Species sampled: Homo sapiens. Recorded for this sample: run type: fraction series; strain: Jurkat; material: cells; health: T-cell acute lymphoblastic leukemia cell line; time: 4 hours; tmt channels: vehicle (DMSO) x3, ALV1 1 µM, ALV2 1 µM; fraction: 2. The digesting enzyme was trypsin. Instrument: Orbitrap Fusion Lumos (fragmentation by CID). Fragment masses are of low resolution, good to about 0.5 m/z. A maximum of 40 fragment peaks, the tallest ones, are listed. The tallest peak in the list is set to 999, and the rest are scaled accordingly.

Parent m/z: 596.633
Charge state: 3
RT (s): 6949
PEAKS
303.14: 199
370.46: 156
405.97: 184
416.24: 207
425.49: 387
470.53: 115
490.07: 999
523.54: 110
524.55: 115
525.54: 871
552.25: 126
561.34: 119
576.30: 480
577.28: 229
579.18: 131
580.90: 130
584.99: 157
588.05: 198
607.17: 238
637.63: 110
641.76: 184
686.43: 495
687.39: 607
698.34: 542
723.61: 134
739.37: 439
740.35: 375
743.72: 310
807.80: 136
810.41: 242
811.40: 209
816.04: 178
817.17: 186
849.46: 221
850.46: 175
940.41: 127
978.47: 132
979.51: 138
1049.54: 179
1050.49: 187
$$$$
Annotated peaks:
y2: 303.14
y5++: 370.46
y6++: 405.97
y3: 416.24
b5++: 425.49
y7++: 470.53
b6++: 490.07
b7++: 525.54
y8++: 552.25
y4: 576.30
y4 isotope: 577.28
b4: 686.43
y5: 739.37
b10++: 743.72
y6: 810.41
b5: 849.46
b6: 978.47
b7: 1049.54
Candidates:
1. (+229.16)-VDELYEAYC(+57.02)IQR 0.99
Modified residues: a TMT 6/10/11-plex tag on the N-terminus and carbamidomethylation on C9 | Matched intensity: 57% | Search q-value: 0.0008 | Source protein: Rho family-interacting cell polarization regulator 2 (RIPOR2, Q9Y4F9) | Protein positions: 139-150